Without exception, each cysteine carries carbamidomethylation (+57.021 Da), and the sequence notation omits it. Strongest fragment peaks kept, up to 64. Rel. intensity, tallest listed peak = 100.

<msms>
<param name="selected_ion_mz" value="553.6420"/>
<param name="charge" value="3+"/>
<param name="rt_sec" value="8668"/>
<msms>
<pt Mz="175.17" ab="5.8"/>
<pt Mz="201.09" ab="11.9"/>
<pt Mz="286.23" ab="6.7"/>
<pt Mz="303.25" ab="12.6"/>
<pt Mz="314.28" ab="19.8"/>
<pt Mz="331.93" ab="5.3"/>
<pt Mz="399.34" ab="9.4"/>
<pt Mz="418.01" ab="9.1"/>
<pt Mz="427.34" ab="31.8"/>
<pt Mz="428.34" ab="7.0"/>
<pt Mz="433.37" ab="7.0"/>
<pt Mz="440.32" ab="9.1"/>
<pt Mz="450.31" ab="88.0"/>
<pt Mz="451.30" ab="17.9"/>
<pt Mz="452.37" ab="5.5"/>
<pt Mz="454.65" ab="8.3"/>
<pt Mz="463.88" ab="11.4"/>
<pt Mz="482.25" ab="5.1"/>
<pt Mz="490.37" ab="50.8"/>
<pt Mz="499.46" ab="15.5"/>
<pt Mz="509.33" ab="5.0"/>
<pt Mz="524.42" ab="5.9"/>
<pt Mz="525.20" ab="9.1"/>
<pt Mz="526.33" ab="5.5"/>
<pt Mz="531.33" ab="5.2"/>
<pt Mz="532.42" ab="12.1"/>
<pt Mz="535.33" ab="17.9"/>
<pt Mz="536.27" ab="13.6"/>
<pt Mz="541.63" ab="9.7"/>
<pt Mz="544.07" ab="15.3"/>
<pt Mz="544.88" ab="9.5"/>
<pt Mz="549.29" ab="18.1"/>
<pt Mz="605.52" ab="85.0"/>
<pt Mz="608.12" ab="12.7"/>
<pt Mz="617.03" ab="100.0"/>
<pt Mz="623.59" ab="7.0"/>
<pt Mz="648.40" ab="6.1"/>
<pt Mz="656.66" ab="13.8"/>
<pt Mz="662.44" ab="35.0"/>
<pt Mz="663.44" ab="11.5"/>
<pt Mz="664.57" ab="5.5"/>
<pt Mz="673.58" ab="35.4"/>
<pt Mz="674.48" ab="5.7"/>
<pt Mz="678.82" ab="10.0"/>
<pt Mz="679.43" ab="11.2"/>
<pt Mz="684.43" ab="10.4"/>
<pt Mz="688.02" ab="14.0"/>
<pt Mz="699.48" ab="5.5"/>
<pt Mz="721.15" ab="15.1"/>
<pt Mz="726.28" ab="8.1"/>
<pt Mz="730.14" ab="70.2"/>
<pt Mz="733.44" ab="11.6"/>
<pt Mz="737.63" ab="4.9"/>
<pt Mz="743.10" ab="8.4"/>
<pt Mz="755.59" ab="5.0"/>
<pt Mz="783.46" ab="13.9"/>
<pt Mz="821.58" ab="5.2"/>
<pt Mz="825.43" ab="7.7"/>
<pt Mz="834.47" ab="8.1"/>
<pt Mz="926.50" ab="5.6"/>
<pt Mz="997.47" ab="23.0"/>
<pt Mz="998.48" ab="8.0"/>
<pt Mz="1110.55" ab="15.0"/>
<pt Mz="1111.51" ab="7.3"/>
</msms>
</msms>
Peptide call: AELLPSDVTALVFQR, very strong, 99%
Modifications: none
Chemical formula: C75H123N19O23
Monoisotopic mass: 1657.9039 Da
Precursor error: +0.2 ppm
Measured neutral mass: 1657.904 Da
Annotated peaks:
* 175.17 = y1 +R
* 303.25 = y2 +Q
* 450.31 = y3 +F
* 549.29 = y4 +V
* 662.44 = y5 +L
* 331.93 = y5^2
* 733.44 = y6 +A
* 834.47 = y7 +T
* 418.01 = y7^2
* 525.20 = y9^2 +DV
* 617.03 = y11^2 +PS
* 673.58 = y12^2 +L
* 730.14 = y13^2 +L
* 201.09 = b2 +AE
* 314.28 = b3 +L
* 427.34 = b4 +L
* 524.42 = b5 +P
* 726.28 = b7 +SD
* 825.43 = b8 +V
* 926.50 = b9 +T
* 463.88 = b9^2
* 997.47 = b10 +A
* 499.46 = b10^2
* 1110.55 = b11 +L
* 605.52 = b12^2 +V
* 678.82 = b13^2 +F
* 743.10 = b14^2 +Q
* 433.37 = y3-NH3
* 531.33 = y4-H2O
* 532.42 = y4-NH3
* 721.15 = y13-H2O^2
* 490.37 = b10-H2O^2
* 399.34 = a4
* 428.34 = b4 isotope
* 451.30 = y3 isotope
* 663.44 = y5 isotope
* 998.48 = b10 isotope
* 1111.51 = b11 isotope

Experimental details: Taxonomy: Magallana gigas. Experimental condition: material: gill mitochondria; extract: phosphoprotein-enriched mitochondrial proteins. Enzymatic digestion was performed using trypsin. The technique used to fragment the peptides was CID. Low-resolution MS/MS; allow 0.5 m/z on fragment masses.